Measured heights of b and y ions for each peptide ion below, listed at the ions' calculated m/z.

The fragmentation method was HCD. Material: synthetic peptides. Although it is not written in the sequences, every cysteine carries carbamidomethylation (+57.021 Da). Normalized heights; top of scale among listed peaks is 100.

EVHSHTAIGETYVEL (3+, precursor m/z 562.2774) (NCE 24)
132.10	67 <y1>
229.12	16 <b2>
261.14	29 <y2>
360.21	7 <y3>
366.18	2 <b3>
438.22	4 <b8(2+)>
531.25	22 <b10(2+)>
581.78	100 <b11(2+)>
663.31	72 <b12(2+)>
712.84	51 <b13(2+)>
762.35	4 <b7>
777.37	39 <b14(2+)>
875.44	13 <b8>
1061.50	4 <b10>
1162.55	10 <b11>
1325.61	9 <b12>

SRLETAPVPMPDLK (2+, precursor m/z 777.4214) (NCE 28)
147.11	15 <y1>
260.20	53 <y2>
378.21	3 <b7(2+)>
472.28	77 <y4>
476.27	12 <b9(2+)>
486.27	3 <b4>
587.31	3 <b5>
658.35	16 <b6>
700.37	63 <y6>
755.40	4 <b7>
854.47	100 <b8>
896.49	15 <y8>
1068.58	3 <y10>
1082.57	100 <b10>
1294.65	79 <b12>
1407.73	13 <b13>

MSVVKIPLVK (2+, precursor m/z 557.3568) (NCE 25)
147.11	60 <y1>
219.08	37 <b2>
246.18	23 <y2>
318.15	59 <b3>
349.25	4 <y6(2+)>
359.27	3 <y3>
378.23	4 <b7(2+)>
398.79	24 <y7(2+)>
417.22	33 <b4>
434.77	3 <b8(2+)>
448.32	100 <y8(2+)>
456.32	56 <y4>
484.30	3 <b9(2+)>
491.84	87 <y9(2+)>
545.31	7 <b5>
569.40	45 <y5>
658.40	36 <b6>
697.50	99 <y6>
755.45	8 <b7>
796.57	100 <y7>
868.53	38 <b8>
895.63	33 <y8>
967.60	62 <b9>
982.67	30 <y9>

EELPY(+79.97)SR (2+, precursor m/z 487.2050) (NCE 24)
175.12	1 <y1>
259.09	24 <b2>
262.15	2 <y2>
301.62	84 <y4(2+)>
358.16	28 <y5(2+)>
372.18	4 <b3>
505.18	5 <y3>
602.23	100 <y4>
715.32	17 <y5>

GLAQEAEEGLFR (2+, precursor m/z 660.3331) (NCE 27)
171.11	68 <b2>
175.12	14 <y1>
242.15	36 <b3>
322.19	29 <y2>
370.21	16 <b4>
435.27	7 <y3>
475.73	1 <y8(2+)>
492.29	48 <y4>
499.25	17 <b5>
539.76	25 <y9(2+)>
570.29	7 <b6>
575.28	21 <y10(2+)>
621.34	43 <y5>
631.82	2 <y11(2+)>
699.33	3 <b7>
750.38	52 <y6>
821.42	100 <y7>
828.37	3 <b8>
885.39	1 <b9>
950.46	98 <y8>
998.48	2 <b10>
1078.52	28 <y9>
1149.55	21 <y10>

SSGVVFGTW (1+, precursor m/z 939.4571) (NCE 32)
205.10	27 <y1>
232.09	21 <b3>
306.14	64 <y2>
331.16	100 <b4>
363.17	18 <y3>
430.23	33 <b5>
510.23	18 <y4>

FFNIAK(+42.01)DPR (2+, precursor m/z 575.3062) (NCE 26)
175.12	8 <y1>
272.17	100 <y2>
295.14	27 <b2>
371.22	1 <y6(2+)>
387.20	5 <y3>
409.19	47 <b3>
428.24	2 <y7(2+)>
501.77	3 <y8(2+)>
522.27	10 <b4>
557.30	27 <y4>
593.31	6 <b5>
628.34	88 <y5>
741.43	32 <y6>
763.41	4 <b6>
855.47	76 <y7>
878.44	7 <b7>
1002.54	5 <y8>

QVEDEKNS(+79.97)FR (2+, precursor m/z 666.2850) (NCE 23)
175.12	28 <y1>
228.13	42 <b2>
322.19	100 <y2>
357.18	18 <b3>
430.69	11 <y6(2+)>
472.20	23 <b4>
489.19	11 <y3>
552.72	24 <y8(2+)>
601.25	12 <b5>
602.26	22 <y9(2+)>
603.23	21 <y4>
731.32	27 <y5>
860.37	26 <y6>
975.39	31 <y7>
1010.38	13 <b8>
1104.44	62 <y8>

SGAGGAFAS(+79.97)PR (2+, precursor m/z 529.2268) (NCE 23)
145.06	27 <b2>
216.10	38 <b3>
272.17	42 <y2>
273.12	23 <b4>
330.14	13 <b5>
401.18	29 <b6>
421.68	12 <y8(2+)>
439.17	27 <y3>
457.20	33 <y9(2+)>
485.71	18 <y10(2+)>
510.21	38 <y4>
548.25	13 <b7>
657.28	84 <y5>
728.31	42 <y6>
785.33	47 <y7>
842.36	100 <y8>

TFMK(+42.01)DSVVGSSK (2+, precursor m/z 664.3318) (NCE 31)
147.11	6 <y1>
234.14	13 <y2>
249.12	78 <b2>
321.18	11 <y3>
378.20	55 <y4>
380.16	5 <b3>
474.75	12 <y9(2+)>
477.27	42 <y5>
540.27	41 <y10(2+)>
550.27	5 <b4>
576.34	11 <y6>
613.81	8 <y11(2+)>
663.37	38 <y7>
665.30	3 <b5>
752.33	1 <b6>
778.39	100 <y8>
851.40	2 <b7>
948.50	79 <y9>
1079.54	89 <y10>
1226.61	3 <y11>